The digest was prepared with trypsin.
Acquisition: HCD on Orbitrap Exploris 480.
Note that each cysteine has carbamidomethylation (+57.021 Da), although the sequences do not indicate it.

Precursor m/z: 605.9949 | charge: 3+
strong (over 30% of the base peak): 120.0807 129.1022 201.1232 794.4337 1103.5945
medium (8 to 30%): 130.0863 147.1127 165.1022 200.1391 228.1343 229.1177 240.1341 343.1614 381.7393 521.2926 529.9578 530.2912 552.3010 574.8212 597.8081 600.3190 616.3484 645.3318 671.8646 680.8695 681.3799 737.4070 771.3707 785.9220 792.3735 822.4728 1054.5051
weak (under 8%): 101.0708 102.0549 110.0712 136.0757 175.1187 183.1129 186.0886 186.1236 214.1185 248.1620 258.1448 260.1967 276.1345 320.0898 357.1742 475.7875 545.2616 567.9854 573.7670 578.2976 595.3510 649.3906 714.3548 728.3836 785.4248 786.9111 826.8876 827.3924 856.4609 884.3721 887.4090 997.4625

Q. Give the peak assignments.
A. {"147.1127": "y1+", "248.1620": "y2+", "521.2926": "y5+", "649.3906": "y6+", "381.7393": "y7++", "1103.5945": "y10+", "552.3010": "y10++", "616.3484": "y11++", "680.8695": "y12++", "737.4070": "y13++", "794.4337": "y14++", "529.9578": "y14+++", "229.1177": "b2+", "343.1614": "b3+", "1054.5051": "b9+", "129.1022": "y1-H2O+", "130.0863": "y1-NH3+", "671.8646": "y12-H2O++", "785.4248": "y14-H2O++", "785.9220": "y14-NH3++", "201.1232": "a2+", "600.3190": "parent-NH3+++", "200.1391": "LN-CO internal", "228.1343": "LN internal", "240.1341": "EK-H2O internal", "258.1448": "EK internal", "357.1742": "NIE internal", "102.0549": "Imm-E", "530.2912": "y14+++ isotope"}

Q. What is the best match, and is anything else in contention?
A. DLNIEKPEDLKTATTK
How sure: secure
Lower-ranked matches: -